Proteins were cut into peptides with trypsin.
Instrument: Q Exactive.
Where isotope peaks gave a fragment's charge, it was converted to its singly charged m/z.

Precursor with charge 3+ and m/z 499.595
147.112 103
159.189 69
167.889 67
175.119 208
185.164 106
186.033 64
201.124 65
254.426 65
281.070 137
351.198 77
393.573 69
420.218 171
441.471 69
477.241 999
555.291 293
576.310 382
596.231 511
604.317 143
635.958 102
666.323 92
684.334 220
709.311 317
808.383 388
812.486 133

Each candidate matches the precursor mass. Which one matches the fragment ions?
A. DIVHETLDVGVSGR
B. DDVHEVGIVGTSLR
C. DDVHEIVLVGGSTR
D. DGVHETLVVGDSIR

C, that is, DDVHEIVLVGGSTR. A count of matched b and y ions gives 1 for A, 2 for B, 7 for C and 1 for D.

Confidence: confident
Peak assignments:
175.119  y1
420.218  y4
477.241  y5
576.310  y6
596.231  b5
709.311  b6
808.383  b7